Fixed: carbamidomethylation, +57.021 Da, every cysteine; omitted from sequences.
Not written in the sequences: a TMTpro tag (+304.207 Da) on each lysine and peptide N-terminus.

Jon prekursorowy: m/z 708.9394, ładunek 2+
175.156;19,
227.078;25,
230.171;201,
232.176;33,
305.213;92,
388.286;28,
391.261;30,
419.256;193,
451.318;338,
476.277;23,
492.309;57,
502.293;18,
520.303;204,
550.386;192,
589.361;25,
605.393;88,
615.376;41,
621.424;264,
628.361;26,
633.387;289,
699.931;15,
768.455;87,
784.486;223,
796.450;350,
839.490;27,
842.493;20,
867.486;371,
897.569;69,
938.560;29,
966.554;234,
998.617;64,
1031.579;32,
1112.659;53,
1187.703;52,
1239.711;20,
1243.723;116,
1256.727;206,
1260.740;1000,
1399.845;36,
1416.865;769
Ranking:
* NTLYAVK - 99%
Monoisotopic mass: 1415.8633 Da | Mass error: +0.6 ppm | Intensity explained: 68% | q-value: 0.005 | Order taken from the database: none
Labelled peaks:
175.156;19 ?,
227.078;25 ?,
230.171;201 ?,
232.176;33 ?,
305.213;92 whole tag,
388.286;28 ?,
391.261;30 a1,
419.256;193 b1,
451.318;338 y1,
476.277;23 ?,
492.309;57 a2,
502.293;18 b2-18,
520.303;204 b2,
550.386;192 y2,
589.361;25 ?,
605.393;88 a3,
615.376;41 b3-18,
621.424;264 y3,
628.361;26 ?,
633.387;289 b3,
699.931;15 precursor-18^2+,
768.455;87 a4,
784.486;223 y4,
796.450;350 b4,
839.490;27 a5,
842.493;20 ?,
867.486;371 b5,
897.569;69 y5,
938.560;29 a6,
966.554;234 b6,
998.617;64 y6,
1031.579;32 ?,
1112.659;53 ?,
1187.703;52 ?,
1239.711;20 ?,
1243.723;116 ?,
1256.727;206 ?,
1260.740;1000 ?,
1399.845;36 ?,
1416.865;769 precursor

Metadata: Protease used: trypsin. Mass spectrometer used: Orbitrap Exploris 480. The peak lists were processed by MaxQuant, which moves fragments of known charge to their 1+ m/z.